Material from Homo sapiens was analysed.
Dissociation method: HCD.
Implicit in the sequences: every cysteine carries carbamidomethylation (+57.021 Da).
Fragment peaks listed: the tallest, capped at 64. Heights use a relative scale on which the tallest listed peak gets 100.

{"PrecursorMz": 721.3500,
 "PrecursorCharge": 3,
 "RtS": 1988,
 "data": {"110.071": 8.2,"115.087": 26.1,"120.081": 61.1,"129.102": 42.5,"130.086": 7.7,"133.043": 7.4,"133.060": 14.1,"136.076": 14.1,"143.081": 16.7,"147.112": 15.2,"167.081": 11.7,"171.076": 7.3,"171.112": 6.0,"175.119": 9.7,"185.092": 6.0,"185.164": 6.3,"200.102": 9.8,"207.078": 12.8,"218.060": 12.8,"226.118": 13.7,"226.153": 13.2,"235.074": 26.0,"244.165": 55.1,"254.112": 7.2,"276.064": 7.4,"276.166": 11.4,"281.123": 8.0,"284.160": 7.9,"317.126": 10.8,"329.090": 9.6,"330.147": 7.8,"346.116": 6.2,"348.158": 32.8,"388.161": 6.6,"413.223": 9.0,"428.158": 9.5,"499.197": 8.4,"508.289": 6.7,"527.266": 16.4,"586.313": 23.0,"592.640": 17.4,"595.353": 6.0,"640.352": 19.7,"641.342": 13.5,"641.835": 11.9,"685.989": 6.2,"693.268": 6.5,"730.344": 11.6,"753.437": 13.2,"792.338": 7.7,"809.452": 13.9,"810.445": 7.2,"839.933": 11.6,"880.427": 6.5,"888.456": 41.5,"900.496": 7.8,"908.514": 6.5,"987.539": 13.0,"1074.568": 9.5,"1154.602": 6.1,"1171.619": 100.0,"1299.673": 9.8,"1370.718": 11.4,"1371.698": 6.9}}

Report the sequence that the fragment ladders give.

The neutral mass calculated from the precursor m/z 721.3500 and charge 3+ is 2161.028 Da.

y series (read from the C-terminus; start 19.018, water plus a proton):
y1 175.119: +156.101 = R
y2 276.166: +101.047 = T
y3 413.223: +137.057 = H
y4 527.266: +114.043 = N
y5 640.352: +113.086 = L/I
y6 753.437: +113.085 = L/I
y7 900.496: +147.059 = F
y8 987.539: +87.043 = S
y9 1074.568: +87.029 = S
y10 1171.619: +97.051 = P
y11 1299.673: +128.054 = Q
y12 1370.718: +71.045 = A
From the last y ion to the intact peptide (MH+): 791.32 = an unread stretch

b series, N-terminal residue first, counted from a proton (1.007):
b2 235.074: +234.067 = tentatively M(+15.99) + S, order unknown
b3 348.158: +113.084 = L/I
b? 693.268: +345.110 = an unread stretch
b? 792.338: +99.070 = V

Putting the steps together: [gap 234.067]L[gap 345.110]VAQPSSFLLNHTR. This is not a full sequence. Any L could be I.

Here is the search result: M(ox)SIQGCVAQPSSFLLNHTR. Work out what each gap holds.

234.067 Da is M(ox)S, whose residues add up to 234.067.
345.110 Da is QGC(cam), whose residues add up to 345.111.
Whole peptide: calculated 2161.041 Da, measured 2161.028.

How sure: strong
Fragment assignments: 110.071 Imm-H, 120.081 Imm-F, 133.043 Imm-C(cam), 167.081 internal-PS-H2O, 171.076 b2-CH4SO, 171.112 internal-VA, 175.119 y1, 185.092 internal-PS, 200.102 internal-AQ, 207.078 a2, 218.060 internal-GC, 226.118 internal-QP, 235.074 b2, 276.166 y2, 284.160 b3-CH4SO, 317.126 internal-GCV, 330.147 b3-H2O, 346.116 internal-QGC, 348.158 b3, 388.161 internal-GCVA, 413.223 y3, 527.266 y4, 586.313 y10++, 640.352 y5, 641.342 y11-H2O++, 641.835 y11-NH3++, 693.268 b6, 753.437 y6, 792.338 b7, 900.496 y7, 987.539 y8, 1074.568 y9, 1154.602 y10-NH3, 1171.619 y10, 1299.673 y11, 1370.718 y12